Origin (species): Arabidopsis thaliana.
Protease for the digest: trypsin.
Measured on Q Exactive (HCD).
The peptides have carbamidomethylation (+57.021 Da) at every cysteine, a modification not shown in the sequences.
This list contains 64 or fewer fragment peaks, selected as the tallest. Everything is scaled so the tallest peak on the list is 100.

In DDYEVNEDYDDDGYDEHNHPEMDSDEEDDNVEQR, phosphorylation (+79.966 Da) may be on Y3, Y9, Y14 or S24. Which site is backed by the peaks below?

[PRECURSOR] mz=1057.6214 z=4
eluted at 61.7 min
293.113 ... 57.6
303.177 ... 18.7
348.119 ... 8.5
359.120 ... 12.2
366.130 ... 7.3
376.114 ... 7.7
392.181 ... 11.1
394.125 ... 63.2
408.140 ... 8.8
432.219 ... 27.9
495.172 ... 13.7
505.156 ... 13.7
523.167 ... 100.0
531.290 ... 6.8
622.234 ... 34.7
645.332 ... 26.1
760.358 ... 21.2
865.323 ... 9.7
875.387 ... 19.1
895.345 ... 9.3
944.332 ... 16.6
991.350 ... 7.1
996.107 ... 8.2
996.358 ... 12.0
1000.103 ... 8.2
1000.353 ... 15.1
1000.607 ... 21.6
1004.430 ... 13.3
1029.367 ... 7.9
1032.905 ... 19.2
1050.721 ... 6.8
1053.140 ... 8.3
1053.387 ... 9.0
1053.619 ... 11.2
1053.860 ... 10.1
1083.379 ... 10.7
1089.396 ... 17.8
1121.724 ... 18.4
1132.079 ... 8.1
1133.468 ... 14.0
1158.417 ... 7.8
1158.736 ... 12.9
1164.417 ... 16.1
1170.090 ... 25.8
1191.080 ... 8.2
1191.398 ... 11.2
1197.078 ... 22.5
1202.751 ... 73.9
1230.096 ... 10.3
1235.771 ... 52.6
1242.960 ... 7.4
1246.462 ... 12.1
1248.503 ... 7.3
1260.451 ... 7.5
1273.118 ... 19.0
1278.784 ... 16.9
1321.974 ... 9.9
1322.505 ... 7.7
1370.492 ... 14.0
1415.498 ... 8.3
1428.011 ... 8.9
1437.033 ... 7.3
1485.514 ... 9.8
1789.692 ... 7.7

Looking at y15^2 at 944.332, y20^2 at 1260.451 and y11 at 1415.498, the match is with S24, not with Y14. What is seen for y15^2 at 944.332, y22^2 at 1370.492 and y24^2 at 1485.514 fits S24 and does not fit Y9. S24 accounts for b3 at 394.125, b4 at 523.167 and y29^3 at 1202.751, which Y3 cannot do. The position is S24, as in DDYEVNEDYDDDGYDEHNHPEMDS(ph)DEEDDNVEQR.

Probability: 99%
Identified fragments: 293.113 [internal-YE] | 303.177 [y2] | 359.120 [internal-NED] | 366.130 [a3] | 376.114 [b3-H2O] | 392.181 [internal-YEV] | 394.125 [b3] | 408.140 [internal-DYE] | 432.219 [y3] | 495.172 [a4] | 505.156 [b4-H2O] | 523.167 [b4] | 531.290 [y4] | 622.234 [b5] | 645.332 [y5] | 760.358 [y6] | 865.323 [b7] | 875.387 [y7] | 895.345 [y15-H3PO4^2] | 944.332 [y15^2] | 1000.103 [y32^4] | 1000.353 [y32^4 13C] | 1000.607 [y32^4 13C2] | 1004.430 [y8] | 1083.379 [y26^3] | 1121.724 [y27^3] | 1133.468 [y9] | 1202.751 [y29^3] | 1235.771 [y30^3] | 1248.503 [y10] | 1260.451 [y20^2] | 1278.784 [y31^3] | 1370.492 [y22^2] | 1415.498 [y11] | 1428.011 [y23^2] | 1485.514 [y24^2] | 1789.692 [y15-H3PO4]